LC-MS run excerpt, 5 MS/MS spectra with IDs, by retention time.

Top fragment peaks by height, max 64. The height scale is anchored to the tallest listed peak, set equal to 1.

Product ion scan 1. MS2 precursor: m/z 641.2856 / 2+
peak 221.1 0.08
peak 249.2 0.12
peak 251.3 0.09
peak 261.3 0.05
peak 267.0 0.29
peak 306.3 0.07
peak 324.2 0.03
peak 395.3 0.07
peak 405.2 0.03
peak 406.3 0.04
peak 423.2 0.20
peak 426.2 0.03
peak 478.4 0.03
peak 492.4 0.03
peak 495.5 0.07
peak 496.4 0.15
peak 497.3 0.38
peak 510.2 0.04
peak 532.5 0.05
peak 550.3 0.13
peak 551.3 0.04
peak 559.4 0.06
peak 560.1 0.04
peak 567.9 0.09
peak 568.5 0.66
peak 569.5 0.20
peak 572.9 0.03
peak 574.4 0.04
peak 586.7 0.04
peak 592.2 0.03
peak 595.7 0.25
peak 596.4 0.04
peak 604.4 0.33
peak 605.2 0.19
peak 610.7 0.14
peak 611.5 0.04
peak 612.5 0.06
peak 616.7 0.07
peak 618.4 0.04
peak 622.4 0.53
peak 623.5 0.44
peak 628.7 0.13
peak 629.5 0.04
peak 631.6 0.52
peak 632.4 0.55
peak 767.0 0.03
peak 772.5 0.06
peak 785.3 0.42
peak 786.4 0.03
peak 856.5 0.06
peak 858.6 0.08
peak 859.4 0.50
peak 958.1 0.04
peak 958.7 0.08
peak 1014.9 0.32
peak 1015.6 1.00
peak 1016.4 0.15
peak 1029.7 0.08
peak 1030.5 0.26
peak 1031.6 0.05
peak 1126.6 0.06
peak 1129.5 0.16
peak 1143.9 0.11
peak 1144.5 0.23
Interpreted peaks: y2-NH3 or b2-H2O = 249.2, b2 = 267.0, b3-H2O = 306.3, b3 = 324.2, a4 = 395.3, b4-H2O = 405.2, b4 = 423.2, y3 = 426.2, b5-H2O = 492.4, y4 = 497.3, b5 = 510.2, y10^2 = 572.9, y5 = 612.5, p-H2O^2 = 632.4, y6 = 772.5, b7 = 785.3, b7 M+1 = 786.4, y7 = 859.4, y9 = 1015.6, b9 = 1016.4, b10 = 1129.5, y10 = 1144.5
ID: HEGVSC[Carbamidomethyl]DAC[Carbamidomethyl]LK[Label:13C(6)]
Assignment confidence: 99%

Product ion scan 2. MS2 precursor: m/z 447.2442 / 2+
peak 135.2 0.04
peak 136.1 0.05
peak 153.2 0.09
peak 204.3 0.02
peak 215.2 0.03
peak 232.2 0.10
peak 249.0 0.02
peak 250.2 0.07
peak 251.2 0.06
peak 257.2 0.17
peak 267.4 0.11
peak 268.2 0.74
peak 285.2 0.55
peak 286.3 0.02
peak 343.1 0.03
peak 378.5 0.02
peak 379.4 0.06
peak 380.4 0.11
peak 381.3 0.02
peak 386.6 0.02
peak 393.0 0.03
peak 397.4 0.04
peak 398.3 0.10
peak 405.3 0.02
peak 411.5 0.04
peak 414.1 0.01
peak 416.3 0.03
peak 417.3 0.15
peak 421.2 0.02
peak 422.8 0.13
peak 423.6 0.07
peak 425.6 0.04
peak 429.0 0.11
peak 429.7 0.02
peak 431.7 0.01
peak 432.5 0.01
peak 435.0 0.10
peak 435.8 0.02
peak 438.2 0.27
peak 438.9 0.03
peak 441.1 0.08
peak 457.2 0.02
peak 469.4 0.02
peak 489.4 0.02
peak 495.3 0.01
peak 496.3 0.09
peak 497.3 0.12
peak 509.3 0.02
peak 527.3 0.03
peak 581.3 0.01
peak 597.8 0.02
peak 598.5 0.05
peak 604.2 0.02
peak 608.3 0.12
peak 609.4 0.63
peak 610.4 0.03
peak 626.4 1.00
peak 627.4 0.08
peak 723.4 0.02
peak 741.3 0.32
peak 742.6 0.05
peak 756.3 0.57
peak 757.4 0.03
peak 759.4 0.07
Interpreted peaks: y1-H2O = 135.2, y1-NH3 = 136.1, y1 = 153.2, y2-H2O = 250.2, a2 = 257.2, y2 = 268.2, b2 = 285.2, b3-H2O = 380.4, b3-H2O M+1 = 381.3, y3 = 397.4, b3 = 398.3, p-H2O^2 = 438.2, y4 = 496.3, b4 = 497.3, b5-H2O = 608.3, y5 = 609.4, y5 M+1 = 610.4, b5 = 626.4, b5 M+1 = 627.4, b6-H2O = 723.4, b6 = 741.3, y6 = 756.3, y6 M+1 = 757.4
ID: HFLVEDK[Label:13C(6)]
Assignment confidence: 99%

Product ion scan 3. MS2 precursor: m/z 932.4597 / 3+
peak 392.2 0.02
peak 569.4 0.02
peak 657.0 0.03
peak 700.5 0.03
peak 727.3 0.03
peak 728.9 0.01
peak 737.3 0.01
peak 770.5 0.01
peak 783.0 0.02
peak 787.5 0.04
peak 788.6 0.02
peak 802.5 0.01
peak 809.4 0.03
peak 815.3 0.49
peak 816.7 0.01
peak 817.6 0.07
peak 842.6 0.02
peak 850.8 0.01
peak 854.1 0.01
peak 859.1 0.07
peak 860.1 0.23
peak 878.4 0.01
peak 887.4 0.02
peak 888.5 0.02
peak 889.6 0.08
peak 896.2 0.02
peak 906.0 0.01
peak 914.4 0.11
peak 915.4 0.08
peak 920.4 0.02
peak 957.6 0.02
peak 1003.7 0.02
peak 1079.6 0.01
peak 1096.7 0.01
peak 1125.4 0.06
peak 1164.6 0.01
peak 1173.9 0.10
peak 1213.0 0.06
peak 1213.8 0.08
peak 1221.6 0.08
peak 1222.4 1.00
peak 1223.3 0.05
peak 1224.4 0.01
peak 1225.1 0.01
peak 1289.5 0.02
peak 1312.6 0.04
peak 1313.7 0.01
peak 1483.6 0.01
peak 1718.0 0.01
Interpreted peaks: y12^2 = 657.0, y7 = 787.5, y7 M+1 = 788.6, y24^3 = 815.3, y16^2 = 859.1, y25^3 = 860.1, y9 = 957.6, y19^2 = 1003.7, y22^2 = 1125.4, y23^2 = 1173.9, y24^2 = 1222.4, y25^2 = 1289.5, y12 = 1312.6, y12 M+1 = 1313.7
ID: SMK[Label:13C(6)]PPGGESSDLFGSPEEGISSSK[Label:13C(6)]PNR[Label:13C(6)]
Assignment confidence: 99%

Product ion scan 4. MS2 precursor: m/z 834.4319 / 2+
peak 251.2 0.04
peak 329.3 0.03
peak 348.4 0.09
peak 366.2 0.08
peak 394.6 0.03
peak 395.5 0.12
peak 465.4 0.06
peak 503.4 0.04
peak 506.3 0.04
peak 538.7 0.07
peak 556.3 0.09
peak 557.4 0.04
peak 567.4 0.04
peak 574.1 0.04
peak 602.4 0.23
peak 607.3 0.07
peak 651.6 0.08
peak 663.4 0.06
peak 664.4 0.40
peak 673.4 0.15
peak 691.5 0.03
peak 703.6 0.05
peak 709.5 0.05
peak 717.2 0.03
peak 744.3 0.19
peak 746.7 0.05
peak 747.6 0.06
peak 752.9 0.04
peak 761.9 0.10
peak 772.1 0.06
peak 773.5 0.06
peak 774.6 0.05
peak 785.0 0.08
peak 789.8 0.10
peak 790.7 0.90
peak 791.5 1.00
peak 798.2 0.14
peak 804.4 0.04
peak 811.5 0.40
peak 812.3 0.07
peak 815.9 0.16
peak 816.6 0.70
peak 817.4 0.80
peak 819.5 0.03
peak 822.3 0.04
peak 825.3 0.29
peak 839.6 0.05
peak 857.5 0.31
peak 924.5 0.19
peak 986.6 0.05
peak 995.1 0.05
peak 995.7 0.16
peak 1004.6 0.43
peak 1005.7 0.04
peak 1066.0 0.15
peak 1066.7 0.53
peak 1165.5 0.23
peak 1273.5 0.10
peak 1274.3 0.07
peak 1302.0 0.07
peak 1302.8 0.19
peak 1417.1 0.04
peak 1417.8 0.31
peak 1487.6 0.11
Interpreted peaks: b2 = 251.2, b3-H2O = 348.4, b3 = 366.2, y3 = 395.5, b4 = 503.4, y5 = 567.4, b5 = 602.4, y6 = 664.4, b6 = 673.4, y13^2 = 709.5, b7 = 744.3, y7 = 811.5, y7 M+1 = 812.3, p-H2O^2 = 825.3, b8-H2O = 839.6, b8 = 857.5, y8 = 924.5, b9-H2O = 986.6, y9 = 995.7, b9 = 1004.6, b9 M+1 = 1005.7, y10 = 1066.7, y11 = 1165.5, b12 = 1273.5, b12 M+1 = 1274.3, y12 = 1302.8, y13 = 1417.8, b14 = 1487.6
ID: HLDHVAALFPGDVDR[Label:13C(6)]
Assignment confidence: 99%

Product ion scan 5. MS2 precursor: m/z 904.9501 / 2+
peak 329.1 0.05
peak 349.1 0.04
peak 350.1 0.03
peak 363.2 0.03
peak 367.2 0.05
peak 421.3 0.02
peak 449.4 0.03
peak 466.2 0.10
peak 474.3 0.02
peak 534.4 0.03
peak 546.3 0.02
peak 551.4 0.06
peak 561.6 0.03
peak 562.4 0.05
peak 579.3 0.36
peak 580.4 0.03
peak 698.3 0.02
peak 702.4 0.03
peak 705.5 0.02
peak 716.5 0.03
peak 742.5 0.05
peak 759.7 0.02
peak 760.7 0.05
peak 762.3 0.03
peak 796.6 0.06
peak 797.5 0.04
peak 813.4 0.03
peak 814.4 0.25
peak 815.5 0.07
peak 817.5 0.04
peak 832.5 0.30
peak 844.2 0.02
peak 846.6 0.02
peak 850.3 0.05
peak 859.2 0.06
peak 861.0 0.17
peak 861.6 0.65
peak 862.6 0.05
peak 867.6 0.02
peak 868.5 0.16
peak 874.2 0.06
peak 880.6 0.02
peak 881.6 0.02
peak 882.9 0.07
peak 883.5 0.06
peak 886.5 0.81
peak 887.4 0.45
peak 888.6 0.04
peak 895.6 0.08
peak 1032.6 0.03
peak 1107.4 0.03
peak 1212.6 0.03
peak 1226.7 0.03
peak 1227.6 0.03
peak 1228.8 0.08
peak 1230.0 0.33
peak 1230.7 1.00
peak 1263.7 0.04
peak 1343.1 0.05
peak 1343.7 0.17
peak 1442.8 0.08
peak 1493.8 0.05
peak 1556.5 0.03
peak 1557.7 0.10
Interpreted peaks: b3-H2O = 349.1, b3 = 367.2, b4 = 466.2, y4 = 546.3, a5 = 551.4, b5-NH3 = 562.4, b5 = 579.3, b5 M+1 = 580.4, y6 = 702.4, y7-NH3 = 813.4, y8-H2O = 883.5, p-H2O^2 = 895.6, y9 = 1032.6, b10 = 1107.4, y11-H2O = 1212.6, y11 = 1230.7, b12 = 1263.7, y12 = 1343.7, y13 = 1442.8, b14 = 1493.8, y14 = 1557.7
ID: HNDVIPTMAQGVTEYK[Label:13C(6)]
Assignment confidence: 99%

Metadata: Species of origin: Mus musculus. The sample: strain: TtT/GF; material: cultured cells; silac mix: vehicle (light) and SB431542 TGFβ receptor I inhibitor (heavy); fraction: fraction 6. For digestion, trypsin was used. Spectra were acquired on LTQ Orbitrap. Low-resolution MS/MS; allow 0.5 m/z on fragment masses.